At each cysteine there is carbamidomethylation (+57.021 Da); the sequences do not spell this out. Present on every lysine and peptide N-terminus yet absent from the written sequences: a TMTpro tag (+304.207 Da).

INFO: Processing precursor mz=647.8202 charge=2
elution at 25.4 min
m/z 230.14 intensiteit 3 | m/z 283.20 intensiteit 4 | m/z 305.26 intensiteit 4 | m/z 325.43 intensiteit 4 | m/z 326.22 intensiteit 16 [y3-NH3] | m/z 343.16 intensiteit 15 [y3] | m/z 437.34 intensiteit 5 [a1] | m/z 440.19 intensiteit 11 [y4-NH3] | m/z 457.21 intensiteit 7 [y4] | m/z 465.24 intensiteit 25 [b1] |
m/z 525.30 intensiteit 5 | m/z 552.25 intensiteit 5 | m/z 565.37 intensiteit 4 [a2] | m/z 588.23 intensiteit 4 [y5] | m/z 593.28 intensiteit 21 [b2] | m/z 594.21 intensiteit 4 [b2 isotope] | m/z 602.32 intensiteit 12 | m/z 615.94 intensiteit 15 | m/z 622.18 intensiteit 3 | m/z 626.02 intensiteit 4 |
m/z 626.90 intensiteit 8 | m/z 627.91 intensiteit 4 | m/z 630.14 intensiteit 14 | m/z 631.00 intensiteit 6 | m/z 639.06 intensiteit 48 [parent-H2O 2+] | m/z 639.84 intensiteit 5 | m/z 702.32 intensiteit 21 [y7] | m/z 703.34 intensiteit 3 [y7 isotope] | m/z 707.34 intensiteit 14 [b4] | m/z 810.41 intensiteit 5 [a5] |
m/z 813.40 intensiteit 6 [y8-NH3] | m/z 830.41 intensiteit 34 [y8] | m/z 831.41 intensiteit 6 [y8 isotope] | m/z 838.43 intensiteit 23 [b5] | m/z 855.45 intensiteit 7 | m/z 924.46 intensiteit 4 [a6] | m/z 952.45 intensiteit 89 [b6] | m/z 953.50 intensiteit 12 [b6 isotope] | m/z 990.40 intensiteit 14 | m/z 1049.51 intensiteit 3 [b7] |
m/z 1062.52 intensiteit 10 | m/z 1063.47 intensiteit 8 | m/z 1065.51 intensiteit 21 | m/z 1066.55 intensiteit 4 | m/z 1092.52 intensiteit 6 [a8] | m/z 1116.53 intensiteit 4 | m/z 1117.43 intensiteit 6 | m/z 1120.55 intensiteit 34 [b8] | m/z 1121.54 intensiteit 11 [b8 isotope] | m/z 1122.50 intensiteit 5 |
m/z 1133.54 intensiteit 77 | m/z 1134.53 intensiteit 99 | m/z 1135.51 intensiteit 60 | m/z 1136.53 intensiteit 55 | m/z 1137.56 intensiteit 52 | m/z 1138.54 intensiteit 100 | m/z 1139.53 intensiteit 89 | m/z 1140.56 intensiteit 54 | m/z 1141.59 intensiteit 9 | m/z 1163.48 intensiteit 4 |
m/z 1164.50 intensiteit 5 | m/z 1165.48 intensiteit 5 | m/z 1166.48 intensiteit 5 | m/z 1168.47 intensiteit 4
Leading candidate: CQGGMNPAR
Conf.: 99%
PTMs: only the fixed ones; Elemental formula: C45[13C]7H88N16[15N]2O16S2; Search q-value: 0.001; Protein: Sortilin (Sort1, O54861); Position in protein: 721-729; Taxon: Rattus norvegicus

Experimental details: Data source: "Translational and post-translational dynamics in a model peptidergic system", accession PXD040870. Species sampled: Rattus norvegicus. Tissue lysed, trypsin digested, TMTpro 16-plex labelled and pooled; high pH reversed-phase fractionation (20 fractions) or TiO2/FeNTA phosphopeptide enrichment; nano-LC Orbitrap Fusion Lumos, SPS-MS3. Experimental condition: strain: Sprague Dawley; material: supraoptic nucleus (neuronal cell bodies); group: treatments mixed within TMT plex: control and 48 h water deprivation; fraction: 13. The enzyme used for digestion was trypsin. The fragmentation method was CID, and the measurements were made on Orbitrap Fusion Lumos. Fragment tolerance: 0.5 m/z.